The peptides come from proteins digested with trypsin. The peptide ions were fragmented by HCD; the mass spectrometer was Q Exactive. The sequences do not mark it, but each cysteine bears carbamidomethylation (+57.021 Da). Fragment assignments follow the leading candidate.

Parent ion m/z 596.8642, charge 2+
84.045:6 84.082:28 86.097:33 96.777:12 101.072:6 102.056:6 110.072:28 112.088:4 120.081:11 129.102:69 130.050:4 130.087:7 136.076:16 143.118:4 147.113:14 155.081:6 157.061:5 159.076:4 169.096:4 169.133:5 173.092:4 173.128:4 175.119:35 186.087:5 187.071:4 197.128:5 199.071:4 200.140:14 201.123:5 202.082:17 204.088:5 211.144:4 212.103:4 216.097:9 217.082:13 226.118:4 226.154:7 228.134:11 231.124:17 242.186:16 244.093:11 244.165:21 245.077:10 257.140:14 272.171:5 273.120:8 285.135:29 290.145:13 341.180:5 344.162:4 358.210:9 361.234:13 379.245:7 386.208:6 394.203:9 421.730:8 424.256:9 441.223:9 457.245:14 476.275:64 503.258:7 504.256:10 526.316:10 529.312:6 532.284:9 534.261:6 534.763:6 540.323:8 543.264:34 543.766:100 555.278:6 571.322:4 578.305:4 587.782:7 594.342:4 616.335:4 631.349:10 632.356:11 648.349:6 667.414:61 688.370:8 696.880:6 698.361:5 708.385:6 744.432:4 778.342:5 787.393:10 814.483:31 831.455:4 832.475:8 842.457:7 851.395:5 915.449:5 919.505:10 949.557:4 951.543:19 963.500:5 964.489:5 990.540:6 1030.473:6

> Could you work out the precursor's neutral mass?
From (m/z − 1.00728) × 2 we get 1191.714 Da.

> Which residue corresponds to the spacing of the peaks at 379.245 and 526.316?
Gap 147.071: phenylalanine (F), residue mass 147.068.

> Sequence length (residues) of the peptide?
A total of 10 residues.

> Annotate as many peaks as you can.
immonium K-NH3	84.082
immonium L/I	86.097
immonium H	110.072
immonium F	120.081
y1-H2O	129.102
y1-NH3	130.087
y1	147.113
y2-H2O	226.154
b2	242.186
y2	244.165
y3-NH3	341.180
y3	358.210
b3-H2O	361.234
b3	379.245
int(PLVN)	424.256
y8^2	476.275
b4	526.316
y9^2	540.323
y6	667.414
y7	814.483
b8	949.557
y8	951.543

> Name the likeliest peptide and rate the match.
LKHFPLVNPK
Match probability: 0.99

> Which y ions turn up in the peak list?
y1, y2, y3, y6, y7, y8 and y9.

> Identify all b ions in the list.
b2, b3, b4 and b8.

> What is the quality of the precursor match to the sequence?
Against the calculated m/z of 596.8637, the error is +0.9 ppm.